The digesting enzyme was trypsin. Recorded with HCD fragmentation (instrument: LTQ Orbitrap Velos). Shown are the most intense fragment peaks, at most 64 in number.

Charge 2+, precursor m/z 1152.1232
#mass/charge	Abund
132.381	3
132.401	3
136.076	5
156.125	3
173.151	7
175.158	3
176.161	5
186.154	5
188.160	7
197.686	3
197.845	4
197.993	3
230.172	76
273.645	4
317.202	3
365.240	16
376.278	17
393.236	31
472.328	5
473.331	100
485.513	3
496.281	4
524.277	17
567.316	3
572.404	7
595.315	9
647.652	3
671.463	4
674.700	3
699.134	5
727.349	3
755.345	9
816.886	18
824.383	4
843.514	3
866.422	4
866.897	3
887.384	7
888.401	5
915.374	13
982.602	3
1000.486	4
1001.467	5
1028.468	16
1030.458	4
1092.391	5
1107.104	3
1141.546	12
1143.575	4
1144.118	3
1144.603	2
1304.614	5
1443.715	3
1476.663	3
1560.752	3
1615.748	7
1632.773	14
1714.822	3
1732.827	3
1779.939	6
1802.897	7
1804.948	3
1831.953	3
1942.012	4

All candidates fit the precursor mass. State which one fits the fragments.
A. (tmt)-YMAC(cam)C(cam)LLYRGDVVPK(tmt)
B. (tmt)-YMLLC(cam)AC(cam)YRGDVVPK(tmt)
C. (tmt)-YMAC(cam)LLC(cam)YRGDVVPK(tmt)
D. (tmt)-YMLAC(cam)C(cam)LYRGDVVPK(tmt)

A, peptide (tmt)-YMAC(cam)C(cam)LLYRGDVVPK(tmt). Matched b and y ion counts: 17 for A, 13 for B, 15 for C and 14 for D.

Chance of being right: 0.99
Interpreted peaks:
136.076 immonium Y
230.172 intact tag
365.240 a1
376.278 y1
393.236 b1
473.331 y2
496.281 a2
524.277 b2
567.316 a3
572.404 y3
595.315 b3
671.463 y4
727.349 a4
755.345 b4
816.886 b11^2+
843.514 y6
866.422 b12^2+
887.384 a5
915.374 b5
982.602 y7-NH3
1028.468 b6
1141.546 b7
1304.614 b8
1615.748 b11-NH3
1632.773 b11
1714.822 b12-NH3
1779.939 y13